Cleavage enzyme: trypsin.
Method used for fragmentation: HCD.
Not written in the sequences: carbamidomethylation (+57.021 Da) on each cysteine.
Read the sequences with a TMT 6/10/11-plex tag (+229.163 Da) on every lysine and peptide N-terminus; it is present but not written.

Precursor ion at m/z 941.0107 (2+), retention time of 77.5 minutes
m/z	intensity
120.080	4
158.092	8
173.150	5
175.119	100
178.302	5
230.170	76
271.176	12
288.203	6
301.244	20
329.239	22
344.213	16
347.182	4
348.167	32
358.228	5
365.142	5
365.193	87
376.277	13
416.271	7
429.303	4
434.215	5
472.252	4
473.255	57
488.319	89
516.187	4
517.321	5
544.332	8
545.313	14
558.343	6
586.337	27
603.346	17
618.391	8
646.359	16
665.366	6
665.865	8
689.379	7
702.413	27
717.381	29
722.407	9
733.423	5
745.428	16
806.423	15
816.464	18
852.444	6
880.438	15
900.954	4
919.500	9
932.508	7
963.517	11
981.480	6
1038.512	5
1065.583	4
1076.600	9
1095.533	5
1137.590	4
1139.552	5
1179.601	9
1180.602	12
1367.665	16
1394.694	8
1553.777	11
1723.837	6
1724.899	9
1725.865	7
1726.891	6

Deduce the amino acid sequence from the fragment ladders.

The precursor's neutral mass is 1880.007 Da, given m/z 941.0107 and charge 2+.

y ions read from the C-terminal end; the starting point is water plus a proton (19.018):
y1 175.119: +156.101 = R
y2 288.203: +113.084 = L/I
y4 488.319: +200.116 = a gap consistent with L/I + S, or T + V
y5 603.346: +115.027 = possibly D
y6 702.413: +99.067 = V
The gap from the last y ion to the whole peptide (MH+) is 1178.60, which corresponds to an unresolved gap

b series (read from the N-terminus; start 1.007, a proton):
b1 329.239: +328.232 = V with the terminal +229.16
b2 416.271: +87.032 = S
b3 545.313: +129.042 = E
b4 646.359: +101.046 = T
b5 745.428: +99.069 = V
b6 816.464: +71.036 = A
b ion 1179.601: +363.137 = an unresolved gap

Together the steps give VSETVA[363.137 Da]V[115.027 Da][200.116 Da]LR, with each open stretch written as its mass. L stands for leucine or isoleucine, which have the same mass.

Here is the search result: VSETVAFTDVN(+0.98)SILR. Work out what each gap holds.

- FTD: calculated 363.143, observed 363.137
- N(+0.98): calculated 115.027, observed 115.027
- SI: calculated 200.116, observed 200.116
Total: 1880.009 Da calculated, 1880.007 Da from the precursor.

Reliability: secure, 99%
Identified fragments: {"immonium F": 120.08, "y1-NH3": 158.09, "y1": 175.12, "intact tag": 230.17, "y2-NH3": 271.18, "y2": 288.20, "a1": 301.24, "b1": 329.24, "b2": 416.27, "y4": 488.32, "a3": 517.32, "b3": 545.31, "y5": 603.35, "b4": 646.36, "y6": 702.41, "b5": 745.43, "b6": 816.46, "b9": 1179.60, "b9 isotope": 1180.60}